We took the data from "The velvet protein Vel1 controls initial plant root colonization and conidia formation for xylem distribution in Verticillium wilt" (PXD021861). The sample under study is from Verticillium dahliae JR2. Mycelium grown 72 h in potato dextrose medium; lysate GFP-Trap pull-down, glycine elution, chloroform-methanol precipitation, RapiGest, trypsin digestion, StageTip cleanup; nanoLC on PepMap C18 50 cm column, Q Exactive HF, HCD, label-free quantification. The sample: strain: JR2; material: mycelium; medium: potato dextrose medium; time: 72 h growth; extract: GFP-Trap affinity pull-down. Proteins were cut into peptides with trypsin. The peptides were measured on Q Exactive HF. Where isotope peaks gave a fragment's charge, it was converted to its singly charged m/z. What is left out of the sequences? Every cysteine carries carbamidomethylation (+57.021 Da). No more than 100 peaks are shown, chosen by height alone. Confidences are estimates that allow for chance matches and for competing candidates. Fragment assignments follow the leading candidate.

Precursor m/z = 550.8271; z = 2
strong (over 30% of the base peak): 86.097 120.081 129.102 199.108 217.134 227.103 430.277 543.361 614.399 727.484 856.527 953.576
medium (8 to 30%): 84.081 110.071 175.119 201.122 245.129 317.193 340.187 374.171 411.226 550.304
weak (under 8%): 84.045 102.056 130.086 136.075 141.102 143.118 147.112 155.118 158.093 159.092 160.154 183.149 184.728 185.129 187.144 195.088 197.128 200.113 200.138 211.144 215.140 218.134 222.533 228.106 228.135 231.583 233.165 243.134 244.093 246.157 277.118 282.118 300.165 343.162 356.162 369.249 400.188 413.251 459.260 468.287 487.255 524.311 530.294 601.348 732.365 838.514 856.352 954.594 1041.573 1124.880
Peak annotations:
| m/z | ion |
|---|---|
| 175.119 | y1 |
| 246.157 | y2 |
| 317.193 | y3 |
| 430.277 | y4 |
| 543.361 | y5 |
| 614.399 | y6 |
| 727.484 | y7 |
| 856.527 | y8 |
| 953.576 | y9 |
| 245.129 | b2 |
| 374.171 | b3 |
| 487.255 | b4 |
| 158.093 | y1-NH3 |
| 300.165 | y3-NH3 |
| 413.251 | y4-NH3 |
| 838.514 | y8-H2O |
| 468.287 | y9-H2O++ |
| 356.162 | b3-H2O |
| 217.134 | a2 |
| 459.260 | a4 |
| 185.129 | int LA |
| 199.108 | int PE-CO |
| 215.140 | int EL-CO |
| 227.103 | int PE |
| 243.134 | int EL |
| 340.187 | int PEL |
| 369.249 | int AIIA |
| 411.226 | int PELA |
| 524.311 | int PELAI |
| 84.045 | E-H2O immonium |
| 86.097 | L/I immonium |
| 102.056 | E immonium |
| 120.081 | F immonium |
| 200.113 | int PE-CO isotope |
| 228.106 | int PE isotope |
Candidate: FPELAIIAAR, 99%
Modifications: none
Chemical formula: C52H85N13O13
Calculated mass: 1099.6390 Da
Error: +0.6 ppm
Intensity explained: 84%
Cleavages seen: 9 of 9
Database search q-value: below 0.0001